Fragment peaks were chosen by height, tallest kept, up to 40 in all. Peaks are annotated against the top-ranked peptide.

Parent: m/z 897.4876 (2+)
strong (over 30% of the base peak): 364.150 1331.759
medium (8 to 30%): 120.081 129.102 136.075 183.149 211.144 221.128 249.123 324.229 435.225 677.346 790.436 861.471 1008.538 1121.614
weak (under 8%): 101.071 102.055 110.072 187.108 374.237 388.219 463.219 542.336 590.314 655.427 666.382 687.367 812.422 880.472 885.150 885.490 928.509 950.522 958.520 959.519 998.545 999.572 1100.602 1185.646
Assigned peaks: 120.081: imm(F), 129.102: y1-18, 183.149: int(PL-28), 211.144: int(PL), 221.128: a2, 249.123: b2, 324.229: int(PLL), 364.150: b3, 374.237: y3, 435.225: a4, 463.219: b4, 542.336: int(PLLFA), 590.314: y5, 666.382: y12^2, 677.346: y6, 790.436: y7, 861.471: y8, 1008.538: y9, 1121.614: y10, 1331.759: y12
Top hit: TFDVPLLFAISTDNLK (confidence 99%)
Calculated monoisotopic mass: 1792.9611 Da; Explained intensity: 80%; Bond coverage: 10 of 15; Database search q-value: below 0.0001; Source protein: Alpha-1,3-galactosidase B (glaB, B2UNU8); Protein positions: 719-734; Protein's organism: Akkermansia muciniphila; Measured neutral mass: 1792.961 Da

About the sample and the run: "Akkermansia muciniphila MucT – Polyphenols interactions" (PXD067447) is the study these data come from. Biological source: Akkermansia muciniphila ATCC BAA-835. The sample: strain: MucT (ATCC BAA-835); material: cells; medium: basal medium; treatment: vehicle control; time: 12 h. Enzyme: trypsin. Spectra were recorded on Orbitrap Exploris 480 using HCD fragmentation.